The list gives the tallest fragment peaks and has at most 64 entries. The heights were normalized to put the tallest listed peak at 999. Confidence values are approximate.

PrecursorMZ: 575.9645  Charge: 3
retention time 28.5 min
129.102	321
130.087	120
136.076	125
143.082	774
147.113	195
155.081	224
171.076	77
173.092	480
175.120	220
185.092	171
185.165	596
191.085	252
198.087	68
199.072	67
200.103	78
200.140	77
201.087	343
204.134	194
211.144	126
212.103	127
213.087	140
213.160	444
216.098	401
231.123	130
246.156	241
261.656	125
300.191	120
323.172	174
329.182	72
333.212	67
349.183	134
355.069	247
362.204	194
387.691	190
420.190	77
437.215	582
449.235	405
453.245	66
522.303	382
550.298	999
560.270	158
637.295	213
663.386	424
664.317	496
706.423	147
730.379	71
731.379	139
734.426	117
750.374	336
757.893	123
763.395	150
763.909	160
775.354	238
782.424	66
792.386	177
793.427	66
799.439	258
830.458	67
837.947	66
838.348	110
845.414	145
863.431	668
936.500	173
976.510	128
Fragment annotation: 147.113 is y1; 204.134 is y2; 362.204 is y4; 449.235 is y5; 792.386 is y8; 863.431 is y9; 976.510 is y10; 763.395 is y15++; 201.087 is b2; 637.295 is b6; 750.374 is b7; 129.102 is y1-H2O; 130.087 is y1-NH3; 560.270 is y6-NH3; 775.354 is y8-NH3; 387.691 is y8-H2O++; 845.414 is y9-H2O; 173.092 is a2; 198.087 is int GTG-H2O; 216.098 is int GTG; 323.172 is int PPQ; 437.215 is int PPQN; 453.245 is int PQNL; 550.298 is int PPQNL; 663.386 is int PPQNLI
Best candidate: AEPPQNLIAQSQSGTGK, probability 99%
Chemical formula: C72H120N22O27; Error: +1.4 ppm; Backbone bonds with an ion: 9 of 16

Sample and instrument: Sample origin: Homo sapiens. Precursor fragmentation: HCD.